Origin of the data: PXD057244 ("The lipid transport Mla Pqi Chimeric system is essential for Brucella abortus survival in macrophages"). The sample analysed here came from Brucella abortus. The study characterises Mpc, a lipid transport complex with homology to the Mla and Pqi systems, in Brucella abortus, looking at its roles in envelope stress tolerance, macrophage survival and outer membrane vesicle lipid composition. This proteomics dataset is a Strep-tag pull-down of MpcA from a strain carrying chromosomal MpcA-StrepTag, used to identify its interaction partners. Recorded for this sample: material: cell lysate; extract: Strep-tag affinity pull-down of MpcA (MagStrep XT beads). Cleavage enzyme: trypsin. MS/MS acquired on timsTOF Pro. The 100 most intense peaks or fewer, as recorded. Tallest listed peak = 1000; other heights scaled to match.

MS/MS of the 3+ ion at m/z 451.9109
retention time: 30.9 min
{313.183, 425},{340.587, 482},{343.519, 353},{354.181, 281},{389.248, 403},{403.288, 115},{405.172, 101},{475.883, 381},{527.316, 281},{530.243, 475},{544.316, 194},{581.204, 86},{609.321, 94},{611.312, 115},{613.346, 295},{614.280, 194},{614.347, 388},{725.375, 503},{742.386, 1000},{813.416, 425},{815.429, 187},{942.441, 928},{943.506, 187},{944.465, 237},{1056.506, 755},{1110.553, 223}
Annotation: 613.346 = y5, 742.386 = y6, 813.416 = y7, 1056.506 = y9
Proposed sequence: ALLNEAESLTHR (0.90)
Chemical formula: C57H96N18O20
Calculated monoisotopic mass: 1352.7048 Da
Cleavages seen: 4 of 11
Source protein: Isoprenyl transferase (uppS, Q57CY1)
Taxon: Brucella abortus
Order not fixed by the main ion series: A1-L3, N4-E5, S8-R12